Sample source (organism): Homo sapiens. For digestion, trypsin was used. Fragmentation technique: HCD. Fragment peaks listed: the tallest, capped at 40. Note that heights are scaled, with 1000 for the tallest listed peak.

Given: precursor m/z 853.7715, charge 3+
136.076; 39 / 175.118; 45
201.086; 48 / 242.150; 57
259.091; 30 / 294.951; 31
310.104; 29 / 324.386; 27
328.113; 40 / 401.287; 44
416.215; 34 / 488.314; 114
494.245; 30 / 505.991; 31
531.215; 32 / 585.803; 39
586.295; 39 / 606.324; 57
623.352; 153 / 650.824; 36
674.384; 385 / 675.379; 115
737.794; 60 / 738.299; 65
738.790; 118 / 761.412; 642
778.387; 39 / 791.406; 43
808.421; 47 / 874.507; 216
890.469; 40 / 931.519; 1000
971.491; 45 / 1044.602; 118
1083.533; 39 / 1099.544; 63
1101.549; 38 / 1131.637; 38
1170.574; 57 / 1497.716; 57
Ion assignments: 136.076: Y immonium | 175.118: y1+ | 201.086: internal AE | 242.150: b2+ | 259.091: internal EE | 401.287: y3+ | 488.314: y4+ | 606.324: b6-NH3+ | 623.352: b6+ | 674.384: y6+ | 761.412: y7+ | 791.406: b8-NH3+ | 808.421: b8+ | 874.507: y8+ | 931.519: y9+ | 971.491: b9+ | 1044.602: y10+ | 1099.544: b11+ | 1131.637: y11+ | 1170.574: b12+ | 1497.716: b15-H2O+
ID: LQNGPIGQYGAAEESIGISGESIIR (confidence 99%)
Modified residues: none
Elemental formula: C110H179N31O39
Calculated monoisotopic mass: 2558.2976 Da
Intensity explained: 79%
Bond coverage: 15 of 24
Protein: E3 ubiquitin-protein ligase TRIM23 (TRIM23, P36406)
Taxon: Homo sapiens
Precursor neutral mass: 2558.293 Da